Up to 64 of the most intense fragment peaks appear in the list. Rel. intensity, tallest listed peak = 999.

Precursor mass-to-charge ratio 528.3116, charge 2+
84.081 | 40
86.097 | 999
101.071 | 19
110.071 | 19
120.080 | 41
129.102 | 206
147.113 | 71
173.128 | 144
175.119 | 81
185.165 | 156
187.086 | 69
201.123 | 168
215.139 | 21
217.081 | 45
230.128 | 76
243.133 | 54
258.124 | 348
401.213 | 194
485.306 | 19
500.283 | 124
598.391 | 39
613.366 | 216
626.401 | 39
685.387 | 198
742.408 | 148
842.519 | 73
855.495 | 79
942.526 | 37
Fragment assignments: 86.097 [imm L/I]; 613.366 [y5]; 401.213 [y3]; 201.123 [b2]; 742.408 [y6]; 173.128 [a2]; 500.283 [y4]; 175.119 [y1]; 855.495 [y7]; 243.133 [LE internal]; 942.526 [y8]; 215.139 [LE-CO internal]
Peptide: LSLELVPQ[+0.9840]R
ID confidence: 90%
Monoisotopic mass: 1054.6023 Da | Explained intensity: 61% | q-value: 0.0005 | Source protein: DNA-directed RNA polymerase subunit beta (rpoB, Q88QP2) | Organism: Pseudomonas putida | Measured neutral mass: 1054.609 Da | Order not fixed by the main ion series: P7-Q8

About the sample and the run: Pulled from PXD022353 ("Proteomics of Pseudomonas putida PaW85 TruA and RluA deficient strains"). organism=Pseudomonas putida KT2440. Experimental condition: strain: PaW85 (KT2440 isogenic); material: whole cells; genotype: rluA deletion; medium: M9 glucose + casamino acids; time: mid-log phase. The digestion used trypsin. The mass spectrometer used for acquisition was LTQ Orbitrap XL.